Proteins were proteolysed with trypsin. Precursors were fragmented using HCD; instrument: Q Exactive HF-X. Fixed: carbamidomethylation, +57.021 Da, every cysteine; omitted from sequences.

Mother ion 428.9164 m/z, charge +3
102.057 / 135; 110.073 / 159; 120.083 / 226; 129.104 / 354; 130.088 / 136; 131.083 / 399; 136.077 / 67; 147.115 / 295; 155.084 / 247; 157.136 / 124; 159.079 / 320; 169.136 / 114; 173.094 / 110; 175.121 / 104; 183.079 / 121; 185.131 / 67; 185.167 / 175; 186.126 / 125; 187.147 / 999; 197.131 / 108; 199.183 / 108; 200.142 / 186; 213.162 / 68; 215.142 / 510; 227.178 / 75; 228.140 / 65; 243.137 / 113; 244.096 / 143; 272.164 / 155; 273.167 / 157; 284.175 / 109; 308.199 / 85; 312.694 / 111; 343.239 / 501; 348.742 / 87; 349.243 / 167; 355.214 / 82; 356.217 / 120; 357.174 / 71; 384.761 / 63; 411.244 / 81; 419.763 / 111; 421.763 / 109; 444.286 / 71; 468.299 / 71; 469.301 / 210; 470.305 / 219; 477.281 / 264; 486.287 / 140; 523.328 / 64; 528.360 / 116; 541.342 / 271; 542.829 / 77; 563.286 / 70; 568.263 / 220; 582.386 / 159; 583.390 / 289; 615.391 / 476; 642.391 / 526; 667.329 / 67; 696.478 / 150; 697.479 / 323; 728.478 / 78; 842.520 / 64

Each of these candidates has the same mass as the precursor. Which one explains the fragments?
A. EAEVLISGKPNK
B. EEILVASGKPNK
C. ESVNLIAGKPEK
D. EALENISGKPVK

EALENISGKPVK, listed as D. Matches among the b and y ions: 4 for A, 3 for B, 1 for C and 10 for D.

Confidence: almost certain
Labelled peaks:
147.12: y1
343.24: y3
528.36: y5
615.39: y6
308.20: y6²⁺
728.48: y7
842.52: y8
421.76: y8²⁺
486.29: y9²⁺
542.83: y10²⁺
129.10: y1-H2O
130.09: y1-NH3
477.28: y9-H2O²⁺
183.08: b2-H2O
102.06: a1
173.09: a2